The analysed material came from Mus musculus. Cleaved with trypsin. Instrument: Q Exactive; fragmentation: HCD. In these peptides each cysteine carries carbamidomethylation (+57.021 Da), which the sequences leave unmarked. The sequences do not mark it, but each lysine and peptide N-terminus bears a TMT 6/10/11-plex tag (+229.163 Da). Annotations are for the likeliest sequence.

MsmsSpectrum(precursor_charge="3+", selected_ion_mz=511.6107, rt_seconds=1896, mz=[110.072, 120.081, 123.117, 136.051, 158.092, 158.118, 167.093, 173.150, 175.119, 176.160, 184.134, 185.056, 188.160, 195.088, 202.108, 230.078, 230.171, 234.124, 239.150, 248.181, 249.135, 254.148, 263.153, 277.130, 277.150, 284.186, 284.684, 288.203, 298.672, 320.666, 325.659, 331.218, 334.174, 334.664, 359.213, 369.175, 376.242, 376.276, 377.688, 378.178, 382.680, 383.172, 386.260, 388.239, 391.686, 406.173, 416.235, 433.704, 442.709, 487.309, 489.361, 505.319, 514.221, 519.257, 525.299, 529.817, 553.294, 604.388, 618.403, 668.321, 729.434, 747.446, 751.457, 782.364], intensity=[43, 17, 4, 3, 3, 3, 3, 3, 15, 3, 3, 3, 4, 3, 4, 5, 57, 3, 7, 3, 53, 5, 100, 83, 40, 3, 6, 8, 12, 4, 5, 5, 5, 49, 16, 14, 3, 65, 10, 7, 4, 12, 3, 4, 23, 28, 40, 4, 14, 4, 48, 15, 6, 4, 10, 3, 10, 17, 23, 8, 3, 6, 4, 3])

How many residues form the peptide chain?
Residues: 9.

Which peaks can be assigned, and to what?
y1 = 376.28 | y2 = 489.36 | y3 = 604.39 | y4 = 751.46 | b1 = 359.21 | b2 = 416.24 | b3 = 553.29 | b3 2+ = 277.15 | b4 = 668.32 | b4 2+ = 334.66 | b5 = 782.36 | b5 2+ = 391.69 | b4-H2O 2+ = 325.66 | b5-H2O 2+ = 382.68 | b5-NH3 2+ = 383.17 | b7-NH3 2+ = 514.22 | a1 = 331.22 | a2 = 388.24 | a3 = 525.30 | int(GH-CO) = 167.09 | int(GH) = 195.09 | int(DN) = 230.08 | H immonium = 110.07 | F immonium = 120.08 | whole tag = 230.17

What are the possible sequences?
{"EGHDNFDLK": "secure"}

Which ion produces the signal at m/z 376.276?
You are looking at y1 at m/z 376.276, which corresponds to the last residue (K), charge 1+.

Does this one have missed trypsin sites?
No.